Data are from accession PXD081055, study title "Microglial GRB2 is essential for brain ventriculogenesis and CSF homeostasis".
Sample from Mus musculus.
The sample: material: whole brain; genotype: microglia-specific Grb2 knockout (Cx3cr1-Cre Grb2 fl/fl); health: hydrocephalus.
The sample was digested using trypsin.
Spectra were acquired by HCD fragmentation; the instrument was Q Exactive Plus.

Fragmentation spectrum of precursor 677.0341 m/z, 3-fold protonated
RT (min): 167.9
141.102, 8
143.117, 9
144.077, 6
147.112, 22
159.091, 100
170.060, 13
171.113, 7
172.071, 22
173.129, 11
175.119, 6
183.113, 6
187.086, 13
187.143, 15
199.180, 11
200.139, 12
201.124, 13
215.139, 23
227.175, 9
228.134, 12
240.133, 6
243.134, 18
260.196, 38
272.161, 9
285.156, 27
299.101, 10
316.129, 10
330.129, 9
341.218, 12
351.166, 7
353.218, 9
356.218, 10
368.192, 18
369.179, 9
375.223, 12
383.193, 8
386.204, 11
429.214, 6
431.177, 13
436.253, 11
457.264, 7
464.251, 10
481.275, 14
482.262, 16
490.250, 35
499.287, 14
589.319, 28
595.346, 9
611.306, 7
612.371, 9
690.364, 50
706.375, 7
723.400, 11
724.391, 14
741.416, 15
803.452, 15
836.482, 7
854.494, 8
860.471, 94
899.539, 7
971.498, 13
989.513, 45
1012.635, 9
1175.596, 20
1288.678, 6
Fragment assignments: 159.091 [imm. W]; 860.471 [y8]; 690.364 [y6]; 989.513 [y9]; 260.196 [y2]; 490.250 [y4]; 589.319 [y5]; 285.156 [b3]; 215.139 [internal LT]; 147.112 [y1]; 172.071 [b2]; 1175.596 [y10]; 368.192 [b4-H2O]; 243.134 [internal IE]; 482.262 [b5-NH3]; 187.143 [internal LT-CO]; 803.452 [y7]; 741.416 [b7]; 724.391 [b7-NH3]; 481.275 [b5-H2O]; 499.287 [b5]; 201.124 [internal TV]; 431.177 [internal TVDD]; 971.498 [y9-H2O]; 375.223 [y3]; 173.129 [internal TV-CO]; 199.180 [internal LI-CO]; 723.400 [b7-H2O]; 386.204 [b4]; 316.129 [internal WE]; 356.218 [internal LIE]; 612.371 [b6]; 143.117 [internal GL-CO]; 369.179 [b4-NH3]; 595.346 [b6-NH3]; 330.129 [internal VDD]; 227.175 [internal LI]; 272.161 [internal GLT]; 854.494 [b8]; 171.113 [internal GL]; 457.264 [internal TLIE]; 836.482 [b8-H2O]; 183.113 [internal TV-H2O]; 1288.678 [y11]; 429.214 [internal ELW]; 144.077 [a2]
Interpretation: NGLTLIELWEGLTVDDIK 0.99
Formula: C92H149N21O30; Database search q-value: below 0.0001; Species: Mus musculus; Precursor neutral mass: 2028.080 Da; Order taken from the database: N1-G2